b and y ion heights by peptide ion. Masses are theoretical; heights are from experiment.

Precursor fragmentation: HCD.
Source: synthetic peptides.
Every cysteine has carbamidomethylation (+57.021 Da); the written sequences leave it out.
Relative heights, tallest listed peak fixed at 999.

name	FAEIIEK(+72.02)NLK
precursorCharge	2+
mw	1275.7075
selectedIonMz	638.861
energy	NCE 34
147.113: 141 <y1+>
219.113: 915 <b2+>
260.197: 58 <y2+>
348.155: 679 <b3+>
374.240: 228 <y3+>
408.745: 34 <y6++>
461.239: 94 <b4+>
574.356: 375 <y4+>
703.398: 636 <y5+>
816.483: 999 <y6+>
929.567: 459 <y7+>
1058.609: 471 <y8+>
1129.646: 168 <y9+>

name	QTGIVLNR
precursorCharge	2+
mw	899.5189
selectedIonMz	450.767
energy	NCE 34
175.119: 999 <y1+>
230.114: 341 <b2+>
287.135: 14 <b3+>
289.162: 58 <y2+>
400.219: 127 <b4+>
402.246: 184 <y3+>
501.314: 349 <y4+>
614.398: 38 <y5+>
671.420: 265 <y6+>
772.468: 61 <y7+>

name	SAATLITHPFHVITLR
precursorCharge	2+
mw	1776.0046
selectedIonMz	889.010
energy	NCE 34
159.076: 68 <b2+>
175.119: 154 <y1+>
230.114: 88 <b3+>
288.203: 29 <y2+>
331.161: 169 <b4+>
389.251: 43 <y3+>
444.245: 150 <b5+>
491.795: 50 <y8++>
502.335: 48 <y4+>
557.329: 33 <b6+>
560.325: 31 <y9++>
601.403: 49 <y5+>
610.849: 19 <y10++>
658.377: 38 <b7+>
667.391: 36 <y11++>
723.933: 27 <y12++>
738.462: 69 <y6+>
774.456: 31 <y13++>
795.436: 42 <b8+>
809.975: 35 <y14++>
885.531: 60 <y7+>
982.583: 999 <y8+>
1119.642: 326 <y9+>
1220.690: 481 <y10+>
1275.684: 19 <b12+>
1333.774: 247 <y11+>
1446.858: 80 <y12+>
1547.906: 31 <y13+>

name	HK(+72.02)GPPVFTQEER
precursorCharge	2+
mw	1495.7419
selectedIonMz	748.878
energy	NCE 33
175.119: 88 <y1+>
304.162: 54 <y2+>
338.182: 498 <b2+>
395.204: 53 <b3+>
503.254: 16 <y8++>
551.780: 163 <y9++>
561.263: 11 <y4+>
662.310: 40 <y5+>
680.349: 24 <y11++>
688.378: 11 <b6+>
809.379: 66 <y6+>
835.446: 27 <b7+>
908.447: 13 <y7+>
936.494: 12 <b8+>
1005.500: 100 <y8+>
1102.553: 290 <y9+>
1159.574: 999 <y10+>
1193.595: 28 <b10+>
1359.690: 238 <y11+>

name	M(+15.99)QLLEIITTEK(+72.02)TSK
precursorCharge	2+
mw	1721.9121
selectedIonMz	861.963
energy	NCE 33
147.113: 102 <y1+>
234.145: 64 <y2+>
276.101: 772 <b2+>
335.193: 123 <y3+>
389.185: 999 <b3+>
502.269: 140 <b4+>
535.309: 250 <y4+>
631.312: 127 <b5+>
664.351: 117 <y5+>
744.396: 58 <b6+>
745.395: 13 <b12++>
765.399: 191 <y6+>
866.447: 468 <y7+>
979.531: 495 <y8+>
1092.615: 373 <y9+>
1221.657: 445 <y10+>
1334.741: 378 <y11+>
1447.825: 185 <y12+>

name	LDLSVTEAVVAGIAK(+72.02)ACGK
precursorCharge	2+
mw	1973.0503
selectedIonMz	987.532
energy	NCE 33
147.113: 681 <y1+>
204.134: 535 <y2+>
229.118: 999 <b2+>
342.202: 508 <b3+>
429.234: 648 <b4+>
829.430: 503 <b8+>
876.461: 349 <y8+>